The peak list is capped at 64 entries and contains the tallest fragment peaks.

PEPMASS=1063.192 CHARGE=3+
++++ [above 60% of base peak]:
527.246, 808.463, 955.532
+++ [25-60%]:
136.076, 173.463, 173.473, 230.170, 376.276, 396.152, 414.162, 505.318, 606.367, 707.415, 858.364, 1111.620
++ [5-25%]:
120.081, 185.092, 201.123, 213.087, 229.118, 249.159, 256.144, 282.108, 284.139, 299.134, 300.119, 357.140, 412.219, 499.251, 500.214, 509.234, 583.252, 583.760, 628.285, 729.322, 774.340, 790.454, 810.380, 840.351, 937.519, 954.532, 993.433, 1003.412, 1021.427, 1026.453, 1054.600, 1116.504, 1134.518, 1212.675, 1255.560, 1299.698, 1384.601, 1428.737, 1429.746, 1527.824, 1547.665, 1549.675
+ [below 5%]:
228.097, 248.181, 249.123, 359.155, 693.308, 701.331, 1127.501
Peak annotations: imm(F) 120.081, imm(Y) 136.076, a2+ 185.092, internal VE-CO 201.123, b2+ 213.087, internal VE 229.118, intact tag 230.170, internal FT 249.123, internal PW-CO 256.144, b3-H2O+ 282.108, internal PW 284.139, internal PSN 299.134, b3+ 300.119, internal ETGA 359.155, y1+ 376.276, b4-H2O+ 396.152, internal PSNI 412.219, b4+ 414.162, a5+ 499.251, internal PWSE 500.214, y2+ 505.318, b5-H2O+ 509.234, b5+ 527.246, y3+ 606.367, y4+ 707.415, y5-H2O+ 790.454, y5+ 808.463, b7+ 810.380, y6-H2O+ 937.519, y6+ 955.532, b9+ 1026.453, y7+ 1054.600, y8+ 1111.620, b10+ 1127.501, y9+ 1212.675, b12+ 1255.560, y10+ 1299.698, b13+ 1384.601, y11+ 1428.737, y11+ isotope 1429.746, y12+ 1527.824, b14+ 1547.665
Hits:
1. DPSNIPWSETGAEYIVESTGVFTTTEK[+229.1629] (confidence 99%)
Modified residues: a TMT 6/10/11-plex tag on K27 | Monoisotopic mass: 3186.5448 Da | Bond coverage: 22 of 26 | Source protein: Glyceraldehyde-3-phosphate dehydrogenase (CTHT_0004880, G0RXZ8) | Protein positions: 80-106 | Taxon: Chaetomium thermophilum | Precursor neutral mass: 3186.554 Da | Order not fixed by the main ion series: D1-P2, P6-W7, S8-E9, G11-A12

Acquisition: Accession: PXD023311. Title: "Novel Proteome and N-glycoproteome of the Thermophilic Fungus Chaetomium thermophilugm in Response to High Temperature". Organism(s): Thermochaetoides thermophila. Experimental condition: strain: CGMCC 3.17990; material: mycelium; medium: CCM medium; time: 3 days growth; temperature: 30, 50 and 55 °C mixed in one TMT set; fraction: 4. Enzyme: trypsin. Instrument: Q Exactive Plus (fragmentation by HCD).